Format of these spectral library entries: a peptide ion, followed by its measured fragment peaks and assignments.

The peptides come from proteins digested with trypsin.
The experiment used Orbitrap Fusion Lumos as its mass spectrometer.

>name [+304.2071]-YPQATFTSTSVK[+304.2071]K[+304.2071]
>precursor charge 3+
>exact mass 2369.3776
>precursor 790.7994
m/z,Relative intensity,ion
226.8171,100,
468.2779,70,b_1
1108.6393,68,
952.0586,42,y_12^2
440.2832,29,a_1
451.3192,29,y_1
1105.6349,28,
230.1700,26,
305.2148,22,whole tag
1107.6349,19,
693.3914,15,b_3
226.8338,15,
883.6275,12,y_2
1749.0002,11,
1257.7996,10,y_6
745.5271,10,
538.3500,9,
1105.1362,9,
1506.9034,9,
865.4753,9,b_5
961.0476,8,
347.1987,7,
745.3913,7,
1746.0264,7,
816.6157,7,
707.0580,7,
201.2839,6,
626.3167,6,
249.9238,6,
286.1635,6,
256.3366,6,
248.2650,6,
Reliability: 99%

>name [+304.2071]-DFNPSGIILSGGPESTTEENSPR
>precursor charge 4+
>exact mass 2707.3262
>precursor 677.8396
m/z,Relative intensity,ion
681.3522,100,b_3
226.8144,74,
922.4570,62,b_6
226.8304,54,
832.3757,43,y_7
451.3189,42,
731.3299,39,y_6
602.2891,30,y_5
424.2144,28,
452.7240,27,
1020.4464,26,y_9
1035.5349,25,b_7
227.1012,21,internal-PE
933.4194,20,y_8
473.2426,18,y_4
420.2386,16,b_1
567.3057,15,b_2
518.2729,15,
443.7846,14,
224.1018,13,
456.6769,13,
284.1227,12,internal-GPE
613.2557,12,
735.2970,11,
574.8123,11,
415.6991,10,
1149.4845,10,y_10
633.3711,10,
680.3423,9,
355.1958,9,internal-PSGI
230.1690,9,
564.4015,9,
623.7735,9,y_11^2
984.4297,9,
305.2127,8,whole tag
745.1931,8,
199.1068,8,internal-PE-28
2531.9399,8,
327.2003,8,
576.9549,8,
Reliability: 99%

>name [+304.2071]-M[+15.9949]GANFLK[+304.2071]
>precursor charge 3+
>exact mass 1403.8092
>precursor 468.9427
m/z,Relative intensity,ion
451.3199,100,y_1
509.2709,46,b_2
120.0805,35,imm. F
694.3511,35,b_4
564.4035,33,y_2
630.3528,18,b_4-64
452.2499,17,b_1
580.3088,16,b_3
226.8272,15,
389.2137,11,
305.2147,11,whole tag
226.6281,10,
841.4191,10,b_5
255.1392,8,
230.1702,7,
445.2738,7,b_2-64
421.2133,6,
323.2251,6,
226.8111,5,
450.3174,5,
290.6588,5,
276.6606,5,
552.3157,5,a_3
366.7042,5,
516.3100,4,b_3-64
110.0712,4,
602.3568,4,
711.4726,4,y_3
813.4258,4,a_5
315.6805,4,
388.2532,4,
233.1642,4,
508.2690,3,
477.2984,3,
749.4304,3,
666.3531,3,a_4
234.1234,3,
244.6609,3,
325.1692,3,
777.4166,3,b_5-64
Reliability: 99%